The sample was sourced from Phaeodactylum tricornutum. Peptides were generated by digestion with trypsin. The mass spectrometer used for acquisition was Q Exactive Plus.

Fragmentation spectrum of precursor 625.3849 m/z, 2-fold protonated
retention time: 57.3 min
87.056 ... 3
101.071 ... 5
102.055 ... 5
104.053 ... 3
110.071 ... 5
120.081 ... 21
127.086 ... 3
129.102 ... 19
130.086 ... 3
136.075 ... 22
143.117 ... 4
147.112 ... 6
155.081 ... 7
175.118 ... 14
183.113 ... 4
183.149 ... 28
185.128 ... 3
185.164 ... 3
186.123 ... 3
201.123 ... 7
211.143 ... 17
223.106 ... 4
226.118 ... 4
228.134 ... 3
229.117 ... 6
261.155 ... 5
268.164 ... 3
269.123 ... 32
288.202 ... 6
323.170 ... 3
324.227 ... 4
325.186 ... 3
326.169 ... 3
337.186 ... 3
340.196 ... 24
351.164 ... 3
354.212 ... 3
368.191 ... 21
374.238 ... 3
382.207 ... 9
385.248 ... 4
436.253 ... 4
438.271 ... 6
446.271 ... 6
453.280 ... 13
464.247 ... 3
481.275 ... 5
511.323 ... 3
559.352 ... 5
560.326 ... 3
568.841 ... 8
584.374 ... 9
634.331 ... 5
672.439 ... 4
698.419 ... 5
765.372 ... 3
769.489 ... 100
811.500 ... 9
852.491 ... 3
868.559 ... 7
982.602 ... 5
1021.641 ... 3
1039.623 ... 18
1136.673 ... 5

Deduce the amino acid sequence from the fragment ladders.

The precursor at m/z 625.3849, charge 2+, has a neutral mass of 1248.755 Da.

y series, read from the C-terminus, starting from water plus a proton (19.018):
y1 175.118: +156.100 = R
y2 288.202: +113.084 = L/I
y4 446.271: +158.069 = possibly A + S, or G + T
y5 559.352: +113.081 = L/I
y6 672.439: +113.087 = L/I
y7 769.489: +97.050 = P
y8 868.559: +99.070 = V
y9 982.602: +114.043 = N
y10 1039.623: +57.021 = G
y11 1136.673: +97.050 = P
Going from the last y ion to the whole peptide (MH+): 113.09 = L/I

The b series is read from the N-terminus and starts from a proton (1.007):
b2 211.143: +210.136 = possibly L/I + P
b3 268.164: +57.021 = G
b4 382.207: +114.043 = N
b5 481.275: +99.068 = V

So far the sequence reads LPGNVPLL<gap 158.069>LR, with masses in place of the unread parts. L = Leu or Ile.

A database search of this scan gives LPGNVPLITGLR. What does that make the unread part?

Gap 158.069 -> TG (158.069)
Calculated mass 1248.755 Da; observed 1248.755 Da.

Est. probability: 99%
What each peak is:
- 175.118: y(1)
- 288.202: y(2)
- 446.271: y(4)
- 559.352: y(5)
- 672.439: y(6)
- 769.489: y(7)
- 385.248: y(7)^2+
- 868.559: y(8)
- 982.602: y(9)
- 1039.623: y(10)
- 1136.673: y(11)
- 568.841: y(11)^2+
- 211.143: b(2)
- 268.164: b(3)
- 382.207: b(4)
- 481.275: b(5)
- 464.247: b(5)-NH3
- 183.149: a(2)
- 354.212: a(4)
- 453.280: a(5)
- 127.086: int(PG-CO)
- 155.081: int(PG)
- 269.123: int(PGN)
- 324.227: int(PLI)
- 368.191: int(PGNV)
- 87.056: imm(N)